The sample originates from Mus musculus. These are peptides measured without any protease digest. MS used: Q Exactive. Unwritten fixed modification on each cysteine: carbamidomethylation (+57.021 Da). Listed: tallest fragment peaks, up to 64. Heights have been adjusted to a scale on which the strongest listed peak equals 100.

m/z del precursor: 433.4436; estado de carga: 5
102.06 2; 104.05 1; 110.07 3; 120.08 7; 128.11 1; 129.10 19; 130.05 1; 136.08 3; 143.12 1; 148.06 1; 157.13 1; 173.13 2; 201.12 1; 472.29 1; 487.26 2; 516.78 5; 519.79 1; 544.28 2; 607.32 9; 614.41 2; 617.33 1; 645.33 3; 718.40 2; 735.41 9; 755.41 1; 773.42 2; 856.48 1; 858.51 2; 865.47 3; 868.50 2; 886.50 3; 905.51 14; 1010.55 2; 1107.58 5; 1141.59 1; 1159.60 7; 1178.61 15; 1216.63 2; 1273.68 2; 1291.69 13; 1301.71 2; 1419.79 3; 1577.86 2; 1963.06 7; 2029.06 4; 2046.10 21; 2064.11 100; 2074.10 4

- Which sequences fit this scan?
  VTRTQGTKIASDGLKGRVFE
Probability: 99%

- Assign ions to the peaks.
  m/z 102.06: imm(E)
m/z 120.08: imm(F)
m/z 130.05: y1-H2O
m/z 148.06: y1
m/z 173.13: a2
m/z 201.12: b2
m/z 487.26: int. TRTQ
m/z 607.32: y5
m/z 735.41: y6
m/z 905.51: y8
m/z 1107.58: y10
m/z 1178.61: y11
m/z 1273.68: y12-H2O
m/z 1291.69: y12
m/z 1419.79: y13
m/z 1577.86: y15
m/z 1963.06: y18
m/z 2046.10: y19-H2O
m/z 2064.11: y19

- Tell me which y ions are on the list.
  y1, y5, y6, y8, y10, y11, y12, y13, y15, y18 and y19.

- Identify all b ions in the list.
  b2.

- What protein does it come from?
  Small ribosomal subunit protein eS1 (Rps3a, P97351), residues 49 to 68.

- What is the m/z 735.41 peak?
  The ion y6 gives the peak at m/z 735.41; it corresponds to the last 6 residues (KGRVFE), charge 1+.